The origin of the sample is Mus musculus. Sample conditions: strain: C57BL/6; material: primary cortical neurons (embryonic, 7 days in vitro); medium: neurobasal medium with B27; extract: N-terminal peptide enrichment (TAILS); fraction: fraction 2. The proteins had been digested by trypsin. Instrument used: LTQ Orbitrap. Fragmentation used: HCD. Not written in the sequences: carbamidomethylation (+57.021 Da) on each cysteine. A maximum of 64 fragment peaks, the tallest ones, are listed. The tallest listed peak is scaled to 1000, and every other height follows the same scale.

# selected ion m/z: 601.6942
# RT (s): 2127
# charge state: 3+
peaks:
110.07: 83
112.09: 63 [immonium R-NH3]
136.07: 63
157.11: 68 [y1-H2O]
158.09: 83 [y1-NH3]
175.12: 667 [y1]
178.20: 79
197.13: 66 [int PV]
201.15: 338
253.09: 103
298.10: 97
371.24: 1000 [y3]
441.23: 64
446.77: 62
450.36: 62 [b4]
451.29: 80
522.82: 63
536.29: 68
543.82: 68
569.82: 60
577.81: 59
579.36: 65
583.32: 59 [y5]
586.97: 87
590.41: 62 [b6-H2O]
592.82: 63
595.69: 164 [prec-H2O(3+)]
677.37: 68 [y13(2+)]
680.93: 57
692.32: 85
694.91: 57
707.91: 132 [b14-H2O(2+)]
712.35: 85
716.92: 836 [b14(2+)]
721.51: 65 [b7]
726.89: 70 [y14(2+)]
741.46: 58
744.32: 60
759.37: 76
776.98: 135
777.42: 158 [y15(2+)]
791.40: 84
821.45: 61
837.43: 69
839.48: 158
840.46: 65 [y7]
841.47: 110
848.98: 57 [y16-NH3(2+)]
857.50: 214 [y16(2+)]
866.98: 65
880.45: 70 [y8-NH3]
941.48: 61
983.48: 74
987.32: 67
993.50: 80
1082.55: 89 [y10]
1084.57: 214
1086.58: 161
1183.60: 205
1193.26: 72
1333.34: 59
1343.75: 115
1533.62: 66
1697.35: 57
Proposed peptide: [+32.0564]-GK[+32.0564]TVASLGQGTRPDPVR
How sure: 90%
Chemical formula: C77H127[2H]8N25O24; Precursor error: -0.3 ppm; Share of listed intensity explained: 51%; Cleavages seen: 9 of 16; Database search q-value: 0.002; Protein: Probable ATP-dependent RNA helicase DDX10 (Ddx10, Q80Y44); Location: 2-18; Taxon: Mus musculus; Observed mass: 1802.061 Da